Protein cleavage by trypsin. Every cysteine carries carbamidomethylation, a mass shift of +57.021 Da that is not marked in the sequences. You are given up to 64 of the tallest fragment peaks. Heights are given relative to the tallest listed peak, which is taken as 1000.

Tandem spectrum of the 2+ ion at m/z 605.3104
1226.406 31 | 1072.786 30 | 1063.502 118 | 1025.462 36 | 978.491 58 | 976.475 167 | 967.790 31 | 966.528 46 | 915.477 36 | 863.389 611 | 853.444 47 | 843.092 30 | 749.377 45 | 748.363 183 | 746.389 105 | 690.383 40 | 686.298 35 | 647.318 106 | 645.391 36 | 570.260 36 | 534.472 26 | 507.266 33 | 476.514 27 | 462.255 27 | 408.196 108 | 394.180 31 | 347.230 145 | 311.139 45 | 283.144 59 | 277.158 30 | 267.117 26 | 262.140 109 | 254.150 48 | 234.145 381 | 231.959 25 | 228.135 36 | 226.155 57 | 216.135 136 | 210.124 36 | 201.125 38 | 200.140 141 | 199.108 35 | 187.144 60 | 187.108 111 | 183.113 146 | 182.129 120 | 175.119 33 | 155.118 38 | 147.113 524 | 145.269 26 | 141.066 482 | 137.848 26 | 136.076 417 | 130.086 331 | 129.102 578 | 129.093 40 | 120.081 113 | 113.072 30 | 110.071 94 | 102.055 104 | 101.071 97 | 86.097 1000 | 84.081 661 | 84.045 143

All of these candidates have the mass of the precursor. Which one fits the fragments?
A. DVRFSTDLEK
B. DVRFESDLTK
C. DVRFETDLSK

C fits best. b and y ions matched: 2 for A, 3 for B and 9 for C.

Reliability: very high
Ions assigned:
- 84.045: E-H2O immonium
- 84.081: K-NH3 immonium
- 86.097: L/I immonium
- 102.055: E immonium
- 120.081: F immonium
- 129.102: y(1)-H2O
- 130.086: y(1)-NH3
- 147.113: y(1)
- 183.113: internal LS-H2O
- 187.108: a(2)
- 201.125: internal LS
- 216.135: y(2)-H2O
- 234.145: y(2)
- 347.230: y(3)
- 462.255: y(4)
- 647.318: b(5)
- 748.363: b(6)
- 863.389: b(7)
- 976.475: b(8)
- 978.491: y(8)-NH3
- 1063.502: b(9)